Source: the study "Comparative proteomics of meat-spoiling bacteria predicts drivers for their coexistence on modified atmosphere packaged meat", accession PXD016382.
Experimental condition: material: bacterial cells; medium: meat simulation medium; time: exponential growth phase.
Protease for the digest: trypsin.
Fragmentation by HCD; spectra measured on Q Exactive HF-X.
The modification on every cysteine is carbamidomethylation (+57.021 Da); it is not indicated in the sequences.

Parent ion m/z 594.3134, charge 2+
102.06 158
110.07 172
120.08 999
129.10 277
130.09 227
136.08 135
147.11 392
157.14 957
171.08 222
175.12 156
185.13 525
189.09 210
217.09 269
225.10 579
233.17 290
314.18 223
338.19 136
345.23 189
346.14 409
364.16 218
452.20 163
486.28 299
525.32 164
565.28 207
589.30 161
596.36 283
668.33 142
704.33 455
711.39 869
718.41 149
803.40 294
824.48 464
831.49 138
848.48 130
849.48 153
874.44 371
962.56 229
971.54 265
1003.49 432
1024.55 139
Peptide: ESFAASPTHLK
P(correct): 90%
Alternatives: n/a
Mods: none; Molecular formula: C53H82N14O17; Explained intensity: 36%; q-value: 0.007; Source protein: Beta-lactamase-related domain-containing protein (CKN69_05765, A0A7Z8CYU7); Location: 28-38; Taxon: Carnobacterium divergens; Precursor neutral mass: 1186.612 Da
Peak identities:
102.06 158 a1
110.07 172 H immonium
120.08 999 F immonium
129.10 277 y1-H2O
130.09 227 y1-NH3
136.08 135 ?
147.11 392 y1
157.14 957 ?
171.08 222 ?
175.12 156 ?
185.13 525 ?
189.09 210 a2
217.09 269 b2
225.10 579 ?
233.17 290 ?
314.18 223 ?
338.19 136 ?
345.23 189 ?
346.14 409 b3-H2O
364.16 218 b3
452.20 163 ?
486.28 299 y9++
525.32 164 ?
565.28 207 ?
589.30 161 ?
596.36 283 ?
668.33 142 ?
704.33 455 ?
711.39 869 ?
718.41 149 ?
803.40 294 ?
824.48 464 y8
831.49 138 ?
848.48 130 ?
849.48 153 ?
874.44 371 ?
962.56 229 ?
971.54 265 y9
1003.49 432 ?
1024.55 139 ?